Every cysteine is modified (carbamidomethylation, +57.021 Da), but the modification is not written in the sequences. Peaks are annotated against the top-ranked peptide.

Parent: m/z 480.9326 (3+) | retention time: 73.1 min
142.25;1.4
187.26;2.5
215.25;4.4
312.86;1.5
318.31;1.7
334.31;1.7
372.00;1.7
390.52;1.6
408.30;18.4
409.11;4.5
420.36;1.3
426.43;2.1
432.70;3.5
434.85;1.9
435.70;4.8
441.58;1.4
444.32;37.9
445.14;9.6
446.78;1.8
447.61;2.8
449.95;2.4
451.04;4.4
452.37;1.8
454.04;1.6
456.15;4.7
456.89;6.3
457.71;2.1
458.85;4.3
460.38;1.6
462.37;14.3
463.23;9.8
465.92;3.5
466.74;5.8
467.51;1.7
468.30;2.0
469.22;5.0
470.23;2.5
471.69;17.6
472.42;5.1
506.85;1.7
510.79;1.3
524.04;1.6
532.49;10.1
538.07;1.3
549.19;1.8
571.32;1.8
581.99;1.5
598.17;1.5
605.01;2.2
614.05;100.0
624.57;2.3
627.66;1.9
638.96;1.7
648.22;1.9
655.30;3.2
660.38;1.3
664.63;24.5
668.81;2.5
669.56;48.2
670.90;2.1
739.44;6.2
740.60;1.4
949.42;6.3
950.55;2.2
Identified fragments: 624.57 y5, 739.44 y6, 949.42 y8, 532.49 y9²⁺, 614.05 y10²⁺, 664.63 y11²⁺, 215.25 b2, 740.60 y6 13C, 950.55 y8 13C
Candidate sequences:
1. LTYNPLDNHLLK, 0.99
Monoisotopic mass: 1439.7773 Da
Matched intensity: 36%
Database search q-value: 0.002
Protein: Protein EMP46 (EMP46, Q12396)
Species: Saccharomyces cerevisiae
Observed mass: 1439.776 Da

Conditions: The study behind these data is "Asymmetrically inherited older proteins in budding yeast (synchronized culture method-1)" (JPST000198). Biological source: Saccharomyces cerevisiae. The enzyme used for digestion was trypsin. What were the spectra measured on? LTQ Orbitrap. Fragment masses are of low resolution, good to about 0.5 m/z.